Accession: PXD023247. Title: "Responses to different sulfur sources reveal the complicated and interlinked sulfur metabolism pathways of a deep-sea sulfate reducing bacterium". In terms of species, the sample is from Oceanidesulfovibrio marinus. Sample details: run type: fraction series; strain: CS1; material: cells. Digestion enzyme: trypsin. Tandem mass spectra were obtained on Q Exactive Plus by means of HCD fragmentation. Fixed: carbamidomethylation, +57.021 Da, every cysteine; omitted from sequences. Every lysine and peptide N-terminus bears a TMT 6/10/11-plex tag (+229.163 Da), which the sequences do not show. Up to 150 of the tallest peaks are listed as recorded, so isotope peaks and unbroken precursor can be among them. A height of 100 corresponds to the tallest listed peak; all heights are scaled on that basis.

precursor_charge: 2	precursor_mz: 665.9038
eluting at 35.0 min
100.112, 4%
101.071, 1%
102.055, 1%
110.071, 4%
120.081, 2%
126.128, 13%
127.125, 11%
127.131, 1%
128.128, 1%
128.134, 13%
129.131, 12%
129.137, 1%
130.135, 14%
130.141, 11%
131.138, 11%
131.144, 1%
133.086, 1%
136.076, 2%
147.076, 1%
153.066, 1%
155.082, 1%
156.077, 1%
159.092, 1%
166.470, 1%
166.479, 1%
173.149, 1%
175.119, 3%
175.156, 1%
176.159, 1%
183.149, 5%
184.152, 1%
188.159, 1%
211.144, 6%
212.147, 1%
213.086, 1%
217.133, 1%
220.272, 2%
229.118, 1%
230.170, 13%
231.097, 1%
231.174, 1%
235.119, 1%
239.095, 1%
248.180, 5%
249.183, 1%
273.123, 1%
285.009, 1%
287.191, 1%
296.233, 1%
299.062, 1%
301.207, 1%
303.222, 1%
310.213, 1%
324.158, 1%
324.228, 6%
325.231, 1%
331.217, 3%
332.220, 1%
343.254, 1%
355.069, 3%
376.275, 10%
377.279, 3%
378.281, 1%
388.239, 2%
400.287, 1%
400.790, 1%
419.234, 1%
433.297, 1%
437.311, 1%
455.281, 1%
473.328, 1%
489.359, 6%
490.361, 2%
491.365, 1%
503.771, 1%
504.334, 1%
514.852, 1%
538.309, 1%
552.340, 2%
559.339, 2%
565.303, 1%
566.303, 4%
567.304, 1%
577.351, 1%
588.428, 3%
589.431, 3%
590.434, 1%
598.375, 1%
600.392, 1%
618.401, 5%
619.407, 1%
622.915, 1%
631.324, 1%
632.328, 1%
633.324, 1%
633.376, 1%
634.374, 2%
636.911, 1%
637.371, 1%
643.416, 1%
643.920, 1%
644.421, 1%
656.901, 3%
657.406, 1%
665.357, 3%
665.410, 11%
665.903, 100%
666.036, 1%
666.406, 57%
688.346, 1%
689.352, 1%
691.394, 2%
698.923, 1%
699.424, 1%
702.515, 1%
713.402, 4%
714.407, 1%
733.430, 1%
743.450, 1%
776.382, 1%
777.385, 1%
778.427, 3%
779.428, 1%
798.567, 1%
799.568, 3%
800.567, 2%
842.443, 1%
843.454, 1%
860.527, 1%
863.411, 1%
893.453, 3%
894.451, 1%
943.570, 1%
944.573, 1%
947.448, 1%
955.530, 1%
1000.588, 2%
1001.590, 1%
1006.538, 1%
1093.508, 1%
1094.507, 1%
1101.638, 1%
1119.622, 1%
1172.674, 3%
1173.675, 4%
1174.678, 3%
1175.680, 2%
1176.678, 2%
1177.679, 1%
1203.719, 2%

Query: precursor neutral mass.
Mass (neutral) 1329.793 Da, computed as (m/z − 1.00728) × 2.

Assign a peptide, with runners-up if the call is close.
TGPLDELK
Assignment confidence: confident

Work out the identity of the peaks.
y1 = 376.28 | y2 = 489.36 | y3 = 618.40 | y4 = 733.43 | y6 = 943.57 | y7 = 1000.59 | b1 = 331.22 | b2 = 388.24 | b4 = 598.38 | b5 = 713.40 | b6 = 842.44 | b7 = 955.53 | y3-H2O = 600.39 | a1 = 303.22 | parent-H2O++ = 656.90 | parent++ = 665.90 | immonium E = 102.06 | intact tag = 230.17 | reporter ion = 126.13 | reporter ion = 127.13 | reporter ion = 127.13 | reporter ion = 128.13 | reporter ion = 128.13 | reporter ion = 129.13 | reporter ion = 129.14 | reporter ion = 130.14 | reporter ion = 130.14 | reporter ion = 131.14 | reporter ion = 131.14 | intact tag isotope = 231.17 | b1 isotope = 332.22 | y1 isotope = 377.28 | y1 2nd isotope = 378.28 | y2 isotope = 490.36 | y2 2nd isotope = 491.37 | y3 isotope = 619.41 | parent-H2O++ isotope = 657.41 | parent++ isotope = 666.41 | b5 isotope = 714.41 | y6 isotope = 944.57 | y7 isotope = 1001.59

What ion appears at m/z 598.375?
The ion at m/z 598.375 is b4, corresponding to the first 4 residues (TGPL), charge 1+.

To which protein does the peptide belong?
Pyridoxal phosphate-dependent aminotransferase (E8L03_14165, A0ABX6NHG1), residues 283 to 290.

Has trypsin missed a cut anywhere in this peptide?
No, none.